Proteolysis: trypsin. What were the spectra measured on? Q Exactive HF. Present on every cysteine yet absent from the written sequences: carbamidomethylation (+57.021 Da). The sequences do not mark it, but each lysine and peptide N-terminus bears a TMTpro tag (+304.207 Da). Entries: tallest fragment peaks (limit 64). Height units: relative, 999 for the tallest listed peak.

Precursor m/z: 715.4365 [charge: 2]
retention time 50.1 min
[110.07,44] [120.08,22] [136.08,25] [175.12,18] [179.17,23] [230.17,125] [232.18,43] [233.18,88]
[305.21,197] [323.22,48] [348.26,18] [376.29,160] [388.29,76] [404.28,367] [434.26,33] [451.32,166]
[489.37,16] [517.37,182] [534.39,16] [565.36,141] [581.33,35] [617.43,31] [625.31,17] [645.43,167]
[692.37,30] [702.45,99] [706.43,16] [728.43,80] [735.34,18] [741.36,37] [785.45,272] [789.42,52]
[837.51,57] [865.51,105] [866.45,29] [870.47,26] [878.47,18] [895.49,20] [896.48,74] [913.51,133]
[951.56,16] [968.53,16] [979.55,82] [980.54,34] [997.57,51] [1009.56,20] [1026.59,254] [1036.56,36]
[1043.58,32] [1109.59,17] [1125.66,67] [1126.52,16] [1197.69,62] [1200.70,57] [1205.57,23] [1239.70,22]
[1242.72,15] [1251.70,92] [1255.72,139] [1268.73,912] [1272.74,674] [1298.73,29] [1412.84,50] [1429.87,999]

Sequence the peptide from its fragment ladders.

The 2+ precursor at m/z 715.4365 corresponds to a neutral mass of 1428.858 Da.

We read the y series from the C-terminus, starting from water plus a proton (19.018):
y1 451.32: +432.30 = K(+304.21)
y2 565.36: +114.04 = N
y3 728.43: +163.07 = Y
y4 785.45: +57.02 = G
y5 913.51: +128.06 = Q
y6 1026.59: +113.08 = L/I
Last y ion to MH+: 403.28 = V with the terminal +304.21

For the b series, read from the N-terminus and start from a proton (1.007):
b1 404.28: +403.27 = V with the terminal +304.21
b2 517.37: +113.09 = L/I
b3 645.43: +128.06 = Q
b4 702.45: +57.02 = G
b5 865.51: +163.06 = Y
b6 979.55: +114.04 = N
Interval from the last b ion to the full peptide (MH+ less H2O): 432.31 = K(+304.21)

The sequence assigned to this spectrum is VLQGYNK, and its computed mass is 1428.859 Da. Note that the steps do not separate L from I.

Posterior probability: 99%
Explained peaks:
mz,ion
451.32,y1
565.36,y2
728.43,y3
785.45,y4
913.51,y5
1026.59,y6
404.28,b1
517.37,b2
645.43,b3
702.45,b4
865.51,b5
979.55,b6
896.48,y5-NH3
1009.56,y6-NH3
376.29,a1
489.37,a2
617.43,a3
837.51,a5
951.56,a6
706.43,p-H2O 2+
1429.87,p
136.08,immonium Y
305.21,tag ion